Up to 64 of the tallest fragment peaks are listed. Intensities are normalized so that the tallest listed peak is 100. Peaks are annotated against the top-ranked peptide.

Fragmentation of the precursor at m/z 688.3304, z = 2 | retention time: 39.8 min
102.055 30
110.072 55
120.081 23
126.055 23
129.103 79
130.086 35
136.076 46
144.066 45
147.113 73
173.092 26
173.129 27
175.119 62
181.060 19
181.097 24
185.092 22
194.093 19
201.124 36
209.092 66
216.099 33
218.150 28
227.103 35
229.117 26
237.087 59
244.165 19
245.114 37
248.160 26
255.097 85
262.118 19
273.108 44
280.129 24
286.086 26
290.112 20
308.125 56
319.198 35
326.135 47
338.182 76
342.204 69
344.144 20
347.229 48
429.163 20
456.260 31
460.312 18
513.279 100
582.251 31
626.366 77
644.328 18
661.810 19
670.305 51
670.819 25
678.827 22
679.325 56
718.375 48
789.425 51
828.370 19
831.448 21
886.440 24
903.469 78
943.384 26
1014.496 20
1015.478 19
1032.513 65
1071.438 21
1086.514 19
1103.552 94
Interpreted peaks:
mz,ion
147.113,y1+
218.150,y2+
319.198,y3+
456.260,y4+
513.279,y5+
626.366,y6+
789.425,y7+
903.469,y8+
1032.513,y9+
1103.552,y10+
273.108,b2+
344.144,b3+
129.103,y1-H2O+
130.086,y1-NH3+
201.124,y2-NH3+
886.440,y8-NH3+
1014.496,y9-H2O+
1015.478,y9-NH3+
1086.514,y10-NH3+
255.097,b2-H2O+
326.135,b3-H2O+
144.066,a1+
245.114,a2+
679.325,parent-H2O++
173.092,int(TA)
102.055,imm E
110.072,imm H
136.076,imm Y
Ranked matches:
1. [+42.0106]-ETAENYLGHTAK | 90%
Mods: acetylation on the N-terminus
Elemental formula: C59H90N16O22
Calculated monoisotopic mass: 1374.6416 Da
Mass error: +3.4 ppm
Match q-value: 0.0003
Stretches of unproven order: E1-T2

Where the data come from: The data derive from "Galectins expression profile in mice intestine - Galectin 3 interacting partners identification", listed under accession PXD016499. The biological material was derived from Mus musculus. Conditions of this sample: strain: C57BL/6; material: jejunum enterocytes. Cleaved with trypsin. Fragmentation by HCD.